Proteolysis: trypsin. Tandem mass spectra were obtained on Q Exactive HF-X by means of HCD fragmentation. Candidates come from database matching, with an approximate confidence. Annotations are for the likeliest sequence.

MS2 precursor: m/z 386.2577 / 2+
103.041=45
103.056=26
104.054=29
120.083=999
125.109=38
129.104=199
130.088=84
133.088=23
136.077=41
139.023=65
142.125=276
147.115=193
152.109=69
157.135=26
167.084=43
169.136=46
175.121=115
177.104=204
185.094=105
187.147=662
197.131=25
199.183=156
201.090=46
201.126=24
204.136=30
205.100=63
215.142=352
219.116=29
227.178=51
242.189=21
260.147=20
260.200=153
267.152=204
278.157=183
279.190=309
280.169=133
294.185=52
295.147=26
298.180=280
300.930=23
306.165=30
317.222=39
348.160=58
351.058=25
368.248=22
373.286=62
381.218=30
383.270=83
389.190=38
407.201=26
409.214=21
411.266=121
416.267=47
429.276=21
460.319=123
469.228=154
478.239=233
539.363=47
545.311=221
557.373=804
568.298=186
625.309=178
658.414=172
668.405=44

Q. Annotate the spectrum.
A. 147.12 y1 +K; 260.20 y2 +L; 373.29 y3 +I; 460.32 y4 +S; 557.37 y5 +P; 279.19 y5^2; 215.14 b2 +IT; 129.10 y1-H2O; 130.09 y1-NH3; 242.19 y2-H2O; 539.36 y5-H2O; 197.13 b2-H2O; 294.19 b3-H2O; 381.22 b4-H2O; 187.15 a2; 280.17 int(PSI-H2O); 298.18 int(PSI); 411.27 int(PSIL)

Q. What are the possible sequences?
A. ITPSILK (prob. 0.99)

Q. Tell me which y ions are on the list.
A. y1, y2, y3, y4 and y5.